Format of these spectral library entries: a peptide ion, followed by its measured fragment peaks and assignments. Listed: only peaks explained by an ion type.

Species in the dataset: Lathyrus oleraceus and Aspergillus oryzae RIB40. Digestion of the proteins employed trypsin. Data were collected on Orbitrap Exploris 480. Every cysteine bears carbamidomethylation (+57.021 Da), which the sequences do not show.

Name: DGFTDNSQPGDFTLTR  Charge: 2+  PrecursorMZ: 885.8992
906.470|100 y(8)
120.081|25 Imm-F
1121.556|19 y(10)
1350.635|12 y(12)
637.373|11 y(5)
1034.535|11 y(9)
276.165|8 y(2)
737.275|7 b(7)
320.126|7 b(3)
1235.608|7 y(11)
403.164|7 b(4)-H2O
809.423|7 y(7)
490.303|5 y(4)
Probability: 0.99

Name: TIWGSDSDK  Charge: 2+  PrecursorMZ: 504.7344
187.144|100 a(2)
794.333|66 y(7)
608.254|29 y(6)
159.092|23 Imm-W
389.156|14 y(7)-NH3 2+
215.139|11 b(2)
349.173|6 y(3)
129.103|6 y(1)-H2O
147.113|6 y(1)
777.319|5 y(7)-NH3
551.231|4 y(5)
776.326|4 y(7)-H2O
464.204|4 y(4)
130.087|3 y(1)-NH3
446.170|2 int WGSD
262.144|2 y(2)
Probability: 0.99

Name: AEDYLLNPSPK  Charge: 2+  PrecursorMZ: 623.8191
173.092|100 a(2)
1046.548|79 y(9)
655.380|76 y(6)
201.087|73 b(2)
768.465|68 y(7)
316.114|59 b(3)
428.250|57 y(4)
136.076|48 Imm-Y
542.296|46 y(5)
244.165|38 y(2)
931.526|36 y(8)
147.113|28 y(1)
410.234|20 y(4)-H2O
614.807|19 precursor-H2O 2+
279.098|19 int DY
129.103|18 y(1)-H2O
251.103|18 int DY-CO
130.086|16 y(1)-NH3
245.076|14 int ED
392.183|11 int DYL
525.270|8 y(5)-NH3
466.265|8 y(8) 2+
277.153|7 int YL
228.133|7 int LN
Probability: 0.99

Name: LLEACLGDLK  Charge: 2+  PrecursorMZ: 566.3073
199.180|100 a(2)
905.439|90 y(8)
776.397|43 y(7)
147.113|32 y(1)
227.175|31 b(2)
129.102|20 y(1)-H2O
1018.528|20 y(9)
260.198|18 y(2)
887.427|16 y(8)-H2O
705.359|16 y(6)
432.245|14 y(4)
130.087|13 y(1)-NH3
343.108|9 int EAC-H2O
545.330|9 y(5)
361.118|9 int EAC
446.170|8 int CLGD
133.044|6 Imm-C(cam)
Probability: 0.99